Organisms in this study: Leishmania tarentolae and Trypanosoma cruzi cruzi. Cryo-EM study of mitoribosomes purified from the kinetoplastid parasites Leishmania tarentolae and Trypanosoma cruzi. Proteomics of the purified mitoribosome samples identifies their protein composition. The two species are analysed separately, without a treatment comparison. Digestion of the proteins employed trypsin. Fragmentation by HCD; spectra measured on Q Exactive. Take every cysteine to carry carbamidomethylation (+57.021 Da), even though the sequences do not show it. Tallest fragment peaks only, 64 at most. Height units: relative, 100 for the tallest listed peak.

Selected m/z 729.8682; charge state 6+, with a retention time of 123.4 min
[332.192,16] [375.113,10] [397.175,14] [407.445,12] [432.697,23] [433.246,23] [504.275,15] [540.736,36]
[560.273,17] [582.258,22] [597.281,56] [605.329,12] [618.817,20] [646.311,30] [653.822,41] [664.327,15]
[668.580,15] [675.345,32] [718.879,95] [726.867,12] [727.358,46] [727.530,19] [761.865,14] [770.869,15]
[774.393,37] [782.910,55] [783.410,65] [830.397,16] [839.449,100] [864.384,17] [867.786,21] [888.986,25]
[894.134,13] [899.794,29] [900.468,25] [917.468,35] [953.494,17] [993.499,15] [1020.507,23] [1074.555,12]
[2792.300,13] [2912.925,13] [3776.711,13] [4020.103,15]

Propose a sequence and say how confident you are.
CHRQPNASELLFSHPPPKDEQEVLQSLYRPGSATATQGK
P(correct): 99%

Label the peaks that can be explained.
839.449 (y16(2+)), 718.879 (y14(2+)), 783.410 (y15(2+) isotope), 597.281 (b10(2+)), 782.910 (y15(2+)), 727.358 (b12(2+)), 653.822 (b11(2+)), 774.393 (y15-NH3(2+)), 540.736 (b9(2+)), 917.468 (y10), 899.794 (y25(3+)), 888.986 (y17(2+)), 433.246 (y4), 432.697 (b7(2+)), 582.258 (b4), 618.817 (y12(2+)), 864.384 (b7), 953.494 (y18(2+)), 332.192 (y3), 830.397 (b14-H2O(2+)), 504.275 (y5), 664.327 (int. PPPKDE), 770.869 (b13(2+)), 397.175 (b6(2+)), 761.865 (b13-H2O(2+)), 726.867 (parent-H2O(6+)), 605.329 (y6)

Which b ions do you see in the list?
b4, b6, b7, b9, b10, b11, b12 and b13.

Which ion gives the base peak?
Identity of m/z 839.449: y16(2+) - the last 16 residues (LQSLYRPGSATATQGK), charge 2+.

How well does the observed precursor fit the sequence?
Theory gives m/z 729.8675; the error is then +1.0 ppm.

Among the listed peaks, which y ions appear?
y3, y4, y5, y6, y10, y12, y14, y15, y16, y17, y18 and y25.